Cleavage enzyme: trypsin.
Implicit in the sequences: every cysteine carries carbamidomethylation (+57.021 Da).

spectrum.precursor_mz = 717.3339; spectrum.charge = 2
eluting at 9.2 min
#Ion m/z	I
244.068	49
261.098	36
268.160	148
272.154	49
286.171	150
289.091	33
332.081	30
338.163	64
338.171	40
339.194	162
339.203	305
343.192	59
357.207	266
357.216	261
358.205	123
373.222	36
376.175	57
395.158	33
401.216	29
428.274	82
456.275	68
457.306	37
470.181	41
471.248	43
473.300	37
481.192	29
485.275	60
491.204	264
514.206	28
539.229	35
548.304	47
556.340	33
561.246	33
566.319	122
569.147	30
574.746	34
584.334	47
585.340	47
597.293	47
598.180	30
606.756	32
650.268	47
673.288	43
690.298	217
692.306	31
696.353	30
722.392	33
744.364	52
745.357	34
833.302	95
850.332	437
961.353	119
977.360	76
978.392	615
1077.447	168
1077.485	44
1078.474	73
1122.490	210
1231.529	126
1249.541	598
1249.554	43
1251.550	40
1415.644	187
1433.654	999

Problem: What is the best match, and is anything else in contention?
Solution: AITAVQCQADDNK, high, 99%

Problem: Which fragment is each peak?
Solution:
1433.65	p
978.39	y(8)
850.33	y(7)
339.20	b(4)-H2O
491.20	y(4)
357.22	b(4)
690.30	y(6)
1077.45	y(9)
286.17	b(3)
268.16	b(3)-H2O
1231.53	y(11)-H2O
566.32	b(6)-H2O
961.35	y(8)-NH3
833.30	y(7)-NH3
456.28	b(5)
376.18	y(3)
744.36	b(7)
584.33	b(6)
673.29	y(6)-NH3
1249.55	y(11)
261.10	internal QC-CO
539.23	y(9)^2
574.75	y(10)^2
556.34	a(6)
289.09	internal QC
481.19	y(8)-NH3^2

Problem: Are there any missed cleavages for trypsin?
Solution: No missed cleavages.

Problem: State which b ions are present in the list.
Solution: b3, b4, b5, b6 and b7.

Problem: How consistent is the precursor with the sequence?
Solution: The calculated m/z equals 717.3381; accordingly, the error equals -5.9 ppm.

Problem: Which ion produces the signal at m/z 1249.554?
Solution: What appears at m/z 1249.554 is y(11), namely the last 11 residues (TAVQCQADDNK), charge 1+.